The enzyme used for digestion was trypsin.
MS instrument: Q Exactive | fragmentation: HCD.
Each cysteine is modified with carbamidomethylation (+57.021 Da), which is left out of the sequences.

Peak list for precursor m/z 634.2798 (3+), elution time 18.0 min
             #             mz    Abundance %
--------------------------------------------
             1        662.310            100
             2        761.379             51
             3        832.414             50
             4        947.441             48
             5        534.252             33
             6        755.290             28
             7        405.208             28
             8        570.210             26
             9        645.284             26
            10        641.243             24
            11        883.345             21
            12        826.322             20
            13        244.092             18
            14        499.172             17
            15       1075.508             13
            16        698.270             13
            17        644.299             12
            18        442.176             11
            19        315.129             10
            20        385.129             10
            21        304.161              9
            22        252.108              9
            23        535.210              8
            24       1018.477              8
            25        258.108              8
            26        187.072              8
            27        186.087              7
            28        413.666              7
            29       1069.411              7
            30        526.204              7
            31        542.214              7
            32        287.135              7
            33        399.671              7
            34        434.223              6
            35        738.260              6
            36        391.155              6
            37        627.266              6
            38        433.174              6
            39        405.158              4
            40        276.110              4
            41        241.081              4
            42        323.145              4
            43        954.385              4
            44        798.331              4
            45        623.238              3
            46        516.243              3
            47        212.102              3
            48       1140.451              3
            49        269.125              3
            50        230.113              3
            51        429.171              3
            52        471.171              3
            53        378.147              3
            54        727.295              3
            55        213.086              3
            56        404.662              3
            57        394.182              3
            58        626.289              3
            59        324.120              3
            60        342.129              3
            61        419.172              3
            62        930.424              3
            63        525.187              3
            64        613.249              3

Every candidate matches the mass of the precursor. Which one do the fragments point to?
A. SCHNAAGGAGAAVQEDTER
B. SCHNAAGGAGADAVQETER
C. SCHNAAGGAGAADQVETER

B, that is, SCHNAAGGAGADAVQETER. b and y ions with a match: 17 for A, 24 for B and 20 for C.

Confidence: firm, 99%
What each peak is:
304.161  y2+
405.208  y3+
534.252  y4+
662.310  y5+
761.379  y6+
832.414  y7+
947.441  y8+
1018.477  y9+
1075.508  y10+
385.129  b3+
499.172  b4+
570.210  b5+
641.243  b6+
698.270  b7+
755.290  b8+
378.147  b8++
826.322  b9+
413.666  b9++
883.345  b10+
442.176  b10++
954.385  b11+
1069.411  b12+
535.210  b12++
1140.451  b13+
287.135  y2-NH3+
516.243  y4-H2O+
644.299  y5-H2O+
645.284  y5-NH3+
323.145  y5-NH3++
930.424  y8-NH3+
241.081  b4-H2O++
623.238  b6-H2O+
738.260  b8-NH3+
404.662  b9-H2O++
433.174  b10-H2O++
526.204  b12-H2O++
542.214  a5+
613.249  a6+
727.295  a8+
798.331  a9+
186.087  NA internal
187.072  AD internal
230.113  QE-CO internal
244.092  GAD internal
252.108  HN internal
258.108  QE internal
315.129  AGAD internal
394.182  HNAA internal